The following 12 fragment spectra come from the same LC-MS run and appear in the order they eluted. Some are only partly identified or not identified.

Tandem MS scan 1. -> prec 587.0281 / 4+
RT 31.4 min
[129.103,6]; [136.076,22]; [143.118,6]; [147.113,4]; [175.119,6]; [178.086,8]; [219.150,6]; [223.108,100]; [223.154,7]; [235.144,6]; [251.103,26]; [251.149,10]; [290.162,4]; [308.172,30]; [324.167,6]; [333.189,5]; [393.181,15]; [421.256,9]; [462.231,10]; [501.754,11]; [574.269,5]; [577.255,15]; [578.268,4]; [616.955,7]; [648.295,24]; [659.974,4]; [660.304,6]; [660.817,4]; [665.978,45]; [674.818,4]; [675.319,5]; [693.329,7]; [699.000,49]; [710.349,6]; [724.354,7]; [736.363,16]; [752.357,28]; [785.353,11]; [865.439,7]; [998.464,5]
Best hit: SYVFQ(+0.98)TRKEQYEHADEASR
Posterior probability: 45%
Other possibilities: SYVFQTRKEQ(+0.98)YEHADEASR 40%; SYVFQTRKEQYEHADEASR picked at isotope +1 5%
What each peak is, assuming the first:
175.119	y1
333.189	y3
462.231	y4
577.255	y5
648.295	y6
785.353	y7
393.181	y7++
616.955	y15+++
998.464	y16++
665.978	y16+++
699.000	y17+++
251.103	b2
223.108	a2
136.076	imm(Y)

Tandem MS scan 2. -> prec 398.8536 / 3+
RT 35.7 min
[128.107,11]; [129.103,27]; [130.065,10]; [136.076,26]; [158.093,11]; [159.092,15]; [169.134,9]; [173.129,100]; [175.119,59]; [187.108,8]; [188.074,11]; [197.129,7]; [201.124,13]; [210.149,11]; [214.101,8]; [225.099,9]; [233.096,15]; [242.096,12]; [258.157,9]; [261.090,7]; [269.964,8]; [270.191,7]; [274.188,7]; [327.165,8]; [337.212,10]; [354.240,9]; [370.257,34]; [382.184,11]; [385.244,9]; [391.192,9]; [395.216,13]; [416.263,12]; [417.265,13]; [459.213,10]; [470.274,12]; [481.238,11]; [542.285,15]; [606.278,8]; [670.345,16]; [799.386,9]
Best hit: SIMEQFHM(+15.99)R
Posterior probability: 80%
Other possibilities: SIMEQFH(+15.99)MR 15%
The fragments leave the site open.
What each peak is, assuming the first:
175.119	y1
459.213	y3
606.278	y4
201.124	b2
158.093	y1-NH3
258.157	y2-CH4SO
395.216	y3-CH4SO
542.285	y4-CH4SO
670.345	y5-CH4SO
799.386	y6-CH4SO
173.129	a2

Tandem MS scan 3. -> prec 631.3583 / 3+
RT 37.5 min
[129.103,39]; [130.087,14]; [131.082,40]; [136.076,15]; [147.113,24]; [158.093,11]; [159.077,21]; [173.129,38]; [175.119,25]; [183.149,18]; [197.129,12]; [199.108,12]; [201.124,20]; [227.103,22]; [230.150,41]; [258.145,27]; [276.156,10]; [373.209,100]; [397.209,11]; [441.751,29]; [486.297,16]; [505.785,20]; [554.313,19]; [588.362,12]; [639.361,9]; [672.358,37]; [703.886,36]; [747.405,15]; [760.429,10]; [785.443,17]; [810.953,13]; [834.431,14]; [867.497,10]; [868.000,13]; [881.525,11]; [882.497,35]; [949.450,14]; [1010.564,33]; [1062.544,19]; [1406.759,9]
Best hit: SALKRPVEQ(+0.98)PLGEIPEK
Posterior probability: 90%
What each peak is:
147.113	y1
276.156	y2
373.209	y3
486.297	y4
672.358	y6
785.443	y7
882.497	y8
441.751	y8++
810.953	y14++
867.497	y15++
159.077	b2
881.525	b8
1010.564	b9
505.785	b9++
554.313	b10++
639.361	b12++
1406.759	b13
703.886	b13++
760.429	b14++
129.103	y1-H2O
130.087	y1-NH3
258.145	y2-H2O
131.082	a2
197.129	int PV
199.108	int Q(+0.98)P-CO
227.103	int Q(+0.98)P
397.209	int Q(+0.98)PLG
868.000	y15++ isotope

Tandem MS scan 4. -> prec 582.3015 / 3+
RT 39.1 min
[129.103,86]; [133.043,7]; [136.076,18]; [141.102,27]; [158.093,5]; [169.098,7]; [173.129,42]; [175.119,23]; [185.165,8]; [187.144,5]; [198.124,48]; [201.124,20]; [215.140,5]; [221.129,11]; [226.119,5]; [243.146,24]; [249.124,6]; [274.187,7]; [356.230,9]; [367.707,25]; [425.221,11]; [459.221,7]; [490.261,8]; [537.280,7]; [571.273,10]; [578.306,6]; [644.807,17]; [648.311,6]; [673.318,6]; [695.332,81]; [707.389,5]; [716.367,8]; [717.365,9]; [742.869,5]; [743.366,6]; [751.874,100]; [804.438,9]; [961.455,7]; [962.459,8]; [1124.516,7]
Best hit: GK(+57.02)ITFYEDRAFQGR
Posterior probability: 35%
Other possibilities: (+57.02)-GKITFYEDRAFQGR 35%
The fragments leave the site open.
What each peak is, assuming the first:
175.119	y1
578.306	y5
367.707	y6++
425.221	y7++
571.273	y9++
644.807	y10++
695.332	y11++
751.874	y12++
243.146	b2
356.230	b3
158.093	y1-NH3
961.455	y8-NH3
1124.516	y9-NH3
742.869	y12-H2O++
743.366	y12-NH3++
226.119	b2-NH3
187.144	int IT-CO
215.140	int IT
221.129	int TF-CO
249.124	int TF
136.076	imm(Y)
962.459	y8-NH3 isotope

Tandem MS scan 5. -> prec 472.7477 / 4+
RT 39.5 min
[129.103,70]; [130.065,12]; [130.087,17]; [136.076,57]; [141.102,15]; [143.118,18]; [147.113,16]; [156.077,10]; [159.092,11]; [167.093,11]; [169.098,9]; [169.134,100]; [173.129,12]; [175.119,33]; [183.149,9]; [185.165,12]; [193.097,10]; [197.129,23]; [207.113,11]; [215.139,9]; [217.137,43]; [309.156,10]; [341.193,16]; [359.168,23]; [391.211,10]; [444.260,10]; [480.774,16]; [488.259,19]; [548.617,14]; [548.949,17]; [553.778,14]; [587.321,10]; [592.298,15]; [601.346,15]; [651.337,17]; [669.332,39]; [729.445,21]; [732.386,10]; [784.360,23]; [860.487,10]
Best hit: LMSFRPIKMDAQEH(+57.02)K
Posterior probability: 75%
What each peak is:
147.113	y1
341.193	y2
669.332	y5
784.360	y6
548.617	y13+++
592.298	y14+++
732.386	b6
129.103	y1-H2O
130.087	y1-NH3
217.137	a2
391.211	int SFR
488.259	int SFRP
548.949	y13+++ isotope

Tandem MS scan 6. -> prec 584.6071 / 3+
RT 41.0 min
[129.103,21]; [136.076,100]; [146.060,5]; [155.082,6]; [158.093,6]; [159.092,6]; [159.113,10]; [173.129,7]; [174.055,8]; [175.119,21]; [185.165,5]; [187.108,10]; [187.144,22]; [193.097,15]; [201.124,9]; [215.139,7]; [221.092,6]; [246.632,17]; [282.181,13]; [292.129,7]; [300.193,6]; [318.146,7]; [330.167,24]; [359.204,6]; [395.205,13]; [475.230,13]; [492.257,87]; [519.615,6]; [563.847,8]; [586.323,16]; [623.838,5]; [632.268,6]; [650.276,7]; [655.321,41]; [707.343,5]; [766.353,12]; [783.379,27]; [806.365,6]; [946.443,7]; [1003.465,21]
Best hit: VSSGTW(+31.99)VGYQYPGYR
Posterior probability: 85%
What each peak is:
175.119	y1
395.205	y3
492.257	y4
246.632	y4++
655.321	y5
783.379	y6
946.443	y7
1003.465	y8
187.108	b2
650.276	b6
806.365	b8
158.093	y1-NH3
475.230	y4-NH3
766.353	y6-NH3
632.268	b6-H2O
159.113	a2
155.082	int PG
193.097	int GY-CO
221.092	int GY
292.129	int YQ
318.146	int W(+31.99)V
136.076	imm(Y)
159.092	imm(W)

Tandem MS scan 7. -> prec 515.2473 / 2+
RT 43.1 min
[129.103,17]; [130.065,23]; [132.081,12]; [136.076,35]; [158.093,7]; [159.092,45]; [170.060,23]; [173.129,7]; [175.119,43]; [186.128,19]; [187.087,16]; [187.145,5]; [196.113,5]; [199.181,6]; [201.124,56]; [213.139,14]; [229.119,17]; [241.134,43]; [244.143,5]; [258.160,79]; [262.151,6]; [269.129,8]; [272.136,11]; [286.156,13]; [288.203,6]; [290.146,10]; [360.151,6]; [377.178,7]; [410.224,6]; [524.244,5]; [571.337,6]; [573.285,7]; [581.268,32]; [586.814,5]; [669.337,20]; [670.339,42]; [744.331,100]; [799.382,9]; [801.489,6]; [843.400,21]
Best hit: WVYGFSDR
Posterior probability: 99%
What each peak is:
175.119	y1
290.146	y2
377.178	y3
524.244	y4
581.268	y5
744.331	y6
843.400	y7
286.156	b2
158.093	y1-NH3
272.136	y2-H2O
360.151	y3-NH3
258.160	a2
136.076	imm(Y)
159.092	imm(W)

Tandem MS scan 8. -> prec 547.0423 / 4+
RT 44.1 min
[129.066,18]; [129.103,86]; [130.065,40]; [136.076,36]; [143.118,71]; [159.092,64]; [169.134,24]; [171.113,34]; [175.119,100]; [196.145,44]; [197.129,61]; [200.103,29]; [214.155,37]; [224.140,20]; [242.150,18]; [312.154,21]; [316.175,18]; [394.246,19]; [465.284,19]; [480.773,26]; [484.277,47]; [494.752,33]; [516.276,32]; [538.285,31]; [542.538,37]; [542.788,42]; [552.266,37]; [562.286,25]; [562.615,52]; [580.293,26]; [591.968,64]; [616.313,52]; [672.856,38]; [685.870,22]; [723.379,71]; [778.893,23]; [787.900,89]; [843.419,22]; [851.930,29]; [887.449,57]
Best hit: QLAVAQQ(+0.98)TLKN(+0.98)ELDRYHR
Posterior probability: 95%
Other possibilities: QLAVAQ(+0.98)QTLKN(+0.98)ELDRYHR 5%
The fragments leave the site open.
What each peak is, assuming the first:
175.119	y1
316.175	y4++
494.752	y7++
552.266	y8++
616.313	y9++
672.856	y10++
723.379	y11++
787.900	y12++
851.930	y13++
887.449	y14++
591.968	y14+++
242.150	b2
778.893	y12-H2O++
843.419	y13-NH3++
224.140	b2-H2O
394.246	b4-H2O
465.284	b5-H2O
214.155	a2
542.538	prec-H2O++++
542.788	prec-NH3++++
143.118	int AV-CO
171.113	int AV
200.103	int AQ
136.076	imm(Y)

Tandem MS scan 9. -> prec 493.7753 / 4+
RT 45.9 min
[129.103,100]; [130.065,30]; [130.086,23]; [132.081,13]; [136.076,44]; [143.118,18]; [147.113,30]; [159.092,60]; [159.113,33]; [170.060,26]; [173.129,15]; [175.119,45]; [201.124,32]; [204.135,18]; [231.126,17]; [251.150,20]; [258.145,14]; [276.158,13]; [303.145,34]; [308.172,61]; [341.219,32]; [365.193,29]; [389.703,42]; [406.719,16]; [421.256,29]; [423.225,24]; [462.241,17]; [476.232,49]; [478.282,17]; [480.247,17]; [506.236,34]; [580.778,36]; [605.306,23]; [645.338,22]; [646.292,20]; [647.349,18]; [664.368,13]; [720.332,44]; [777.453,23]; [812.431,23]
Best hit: no peptide assigned

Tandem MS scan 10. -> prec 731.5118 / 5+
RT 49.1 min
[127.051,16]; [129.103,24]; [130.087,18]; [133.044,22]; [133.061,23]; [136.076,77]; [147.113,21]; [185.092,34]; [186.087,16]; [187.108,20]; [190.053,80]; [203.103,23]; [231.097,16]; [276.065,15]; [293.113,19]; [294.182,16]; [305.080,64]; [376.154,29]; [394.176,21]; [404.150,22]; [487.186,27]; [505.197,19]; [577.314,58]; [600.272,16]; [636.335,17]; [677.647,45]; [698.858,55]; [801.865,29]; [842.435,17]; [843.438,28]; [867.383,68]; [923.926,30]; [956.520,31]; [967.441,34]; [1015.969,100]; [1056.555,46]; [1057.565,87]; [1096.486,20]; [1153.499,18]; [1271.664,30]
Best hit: GDFSGQMYETTEDC(+57.02)PSIMEQ(+0.98)FHMREIHSC(+57.02)K picked at isotope +2
Posterior probability: 55%
What each peak is:
147.113	y1
394.176	y3
801.865	y12++
867.383	y13++
923.926	y14++
967.441	y15++
1015.969	y16++
677.647	y16+++
1153.499	y18++
129.103	y1-H2O
130.087	y1-NH3
133.044	imm(C(cam))
136.076	imm(Y)

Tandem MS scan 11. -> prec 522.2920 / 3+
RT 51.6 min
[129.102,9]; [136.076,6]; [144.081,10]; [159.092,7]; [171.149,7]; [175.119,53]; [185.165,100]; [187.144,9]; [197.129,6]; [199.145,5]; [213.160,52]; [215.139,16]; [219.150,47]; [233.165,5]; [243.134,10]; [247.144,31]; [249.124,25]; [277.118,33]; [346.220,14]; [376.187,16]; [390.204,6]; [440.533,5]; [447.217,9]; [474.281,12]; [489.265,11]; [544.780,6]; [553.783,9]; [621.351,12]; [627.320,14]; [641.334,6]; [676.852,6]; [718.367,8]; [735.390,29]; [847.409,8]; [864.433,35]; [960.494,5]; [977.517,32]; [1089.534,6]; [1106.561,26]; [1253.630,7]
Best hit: KDHRPETPSIKQK picked at isotope +1
Posterior probability: 45%
Other possibilities: KDHRPETPSIKQ(+0.98)K 5%
The extra dalton could be deamidation or an isotope peak.
What each peak is, assuming the first:
864.433	b7
129.102	y1-H2O
847.409	b7-NH3

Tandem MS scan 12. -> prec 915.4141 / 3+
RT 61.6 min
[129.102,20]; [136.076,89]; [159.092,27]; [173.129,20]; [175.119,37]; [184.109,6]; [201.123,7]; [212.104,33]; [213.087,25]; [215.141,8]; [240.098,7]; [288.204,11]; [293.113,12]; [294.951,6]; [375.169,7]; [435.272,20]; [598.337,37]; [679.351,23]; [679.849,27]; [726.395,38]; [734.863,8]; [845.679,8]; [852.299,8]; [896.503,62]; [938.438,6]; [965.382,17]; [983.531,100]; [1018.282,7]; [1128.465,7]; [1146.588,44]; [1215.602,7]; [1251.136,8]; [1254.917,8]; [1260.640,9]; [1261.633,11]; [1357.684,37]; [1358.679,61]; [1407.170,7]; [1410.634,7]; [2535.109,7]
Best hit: VDSGC(+57.02)WM(+15.99)LYEQPN(+0.98)YSGLQYFLR picked at isotope +1
Posterior probability: 60%
Other possibilities: VDSGC(+57.02)WM(+15.99)LYEQ(+0.98)PNYSGLQYFLR picked at isotope +1 25%
What each peak is, assuming the first:
175.119	y1
288.204	y2
435.272	y3
598.337	y4
726.395	y5
896.503	y7
983.531	y8
1146.588	y9
1261.633	y10
1358.679	y11
679.849	y11++
852.299	b7
965.382	b8
1128.465	b9
734.863	y12-H2O++
213.087	int PN(+0.98)
293.113	int YE
136.076	imm(Y)
159.092	imm(W)

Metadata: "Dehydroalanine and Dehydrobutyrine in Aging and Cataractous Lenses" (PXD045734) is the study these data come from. This sample is of Homo sapiens origin. Experimental condition: material: lens fiber cells; extract: urea-insoluble fraction; lens region: outer nucleus. Protein digestion was performed with trypsin. The fragmentation method was HCD, and the measurements were made on Q Exactive.